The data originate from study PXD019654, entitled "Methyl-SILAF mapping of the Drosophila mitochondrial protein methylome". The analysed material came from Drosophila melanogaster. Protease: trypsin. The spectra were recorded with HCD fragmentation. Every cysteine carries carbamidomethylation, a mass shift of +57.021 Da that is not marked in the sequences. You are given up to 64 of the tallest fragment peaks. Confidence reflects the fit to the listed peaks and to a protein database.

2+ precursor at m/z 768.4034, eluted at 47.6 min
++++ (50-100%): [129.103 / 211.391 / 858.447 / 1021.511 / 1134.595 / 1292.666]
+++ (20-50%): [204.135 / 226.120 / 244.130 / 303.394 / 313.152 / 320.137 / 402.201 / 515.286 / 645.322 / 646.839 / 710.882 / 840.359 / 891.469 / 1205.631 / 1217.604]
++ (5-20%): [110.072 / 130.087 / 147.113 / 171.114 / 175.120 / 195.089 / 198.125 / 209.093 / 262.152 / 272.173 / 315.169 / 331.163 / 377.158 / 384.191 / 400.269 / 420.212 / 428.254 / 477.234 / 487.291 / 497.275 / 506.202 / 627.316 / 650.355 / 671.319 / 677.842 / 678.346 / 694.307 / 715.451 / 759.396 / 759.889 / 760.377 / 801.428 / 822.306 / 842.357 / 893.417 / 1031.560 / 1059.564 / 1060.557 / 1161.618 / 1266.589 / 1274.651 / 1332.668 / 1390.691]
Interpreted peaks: y1 +K (147.11), y2 +G (204.14), y4 +SE (420.21), y5 +G (477.23), y7 +PA (645.32), y8 +R (801.43), y9 +G (858.45), y10 +Y (1021.51), y11 +L (1134.60), y12 +A (1205.63), y13 +S (1292.67), y13(2+) (646.84), y14(2+) +K (710.88), b2 +DK (244.13), b3 +S (331.16), b4 +A (402.20), b5 +L (515.29), b6 +Y (678.35), b8 +GR (891.47), b10 +PA (1059.56), b13 +GSE (1332.67), y1-H2O (129.10), y1-NH3 (130.09), y3-H2O (315.17), y7-H2O (627.32), y13-H2O (1274.65), b2-H2O (226.12), b3-H2O (313.15), b4-H2O (384.19), b5-H2O (497.28), a5 (487.29), a6 (650.36), p-H2O(2+) (759.40), p-NH3(2+) (759.89)
Putative peptide: DKSALYGRPAGSEGK - highly likely
Mods: none
Precursor mass error: +11.9 ppm
Backbone bonds with an ion: 12 of 14
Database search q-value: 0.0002
Protein: NADH dehydrogenase [ubiquinone] 1 beta subcomplex subunit 1 (ND-MNLL, Q9W3N7)
Location: 38-52
Species: Drosophila melanogaster
Observed mass: 1534.792 Da